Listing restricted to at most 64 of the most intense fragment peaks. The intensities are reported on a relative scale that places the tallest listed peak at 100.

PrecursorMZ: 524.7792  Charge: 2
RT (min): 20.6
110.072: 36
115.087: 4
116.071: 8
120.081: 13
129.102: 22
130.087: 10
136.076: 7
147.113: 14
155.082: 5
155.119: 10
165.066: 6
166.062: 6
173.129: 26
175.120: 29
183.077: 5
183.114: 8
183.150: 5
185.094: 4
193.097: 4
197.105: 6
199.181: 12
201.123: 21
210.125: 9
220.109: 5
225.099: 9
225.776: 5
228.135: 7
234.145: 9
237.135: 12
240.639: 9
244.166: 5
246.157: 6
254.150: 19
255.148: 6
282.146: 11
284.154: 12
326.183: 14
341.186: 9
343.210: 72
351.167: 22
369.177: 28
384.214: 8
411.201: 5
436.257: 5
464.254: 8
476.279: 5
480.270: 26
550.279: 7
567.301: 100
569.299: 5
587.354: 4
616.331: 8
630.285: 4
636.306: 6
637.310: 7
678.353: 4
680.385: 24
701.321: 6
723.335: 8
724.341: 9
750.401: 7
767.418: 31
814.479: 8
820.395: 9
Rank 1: (ac)-AAPSSLHAPR
Match probability: 40%
Alternative assignments: (ac)-AASPSLHAPR 30%; something unlisted 30%
Two adjacent residues could be the other way round.
Observed mass: 1047.544 Da
What each peak is for the first candidate: 110.072 H immonium, 173.129 int SL-CO, 175.120 y(1), 183.114 int SL-H2O, 185.094 b(2), 201.123 int SL, 254.150 a(3), 255.148 y(2)-NH3, 282.146 b(3), 326.183 y(3)-NH3, 341.186 a(4), 343.210 y(3), 351.167 b(4)-H2O, 369.177 b(4), 384.214 y(7) 2+, 480.270 y(4), 569.299 b(6), 680.385 y(6), 767.418 y(7)

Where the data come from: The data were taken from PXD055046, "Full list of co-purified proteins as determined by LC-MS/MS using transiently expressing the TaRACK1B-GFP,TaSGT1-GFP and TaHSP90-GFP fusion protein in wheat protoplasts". The sample originates from Triticum aestivum. Experimental condition: material: protoplasts; genotype: transient expression of TaSGT1-GFP; treatment: bait TaSGT1-GFP; time: 16 h after transfection; extract: immunoprecipitation eluate. The proteins were cleaved with trypsin. For these spectra the fragmentation method was HCD.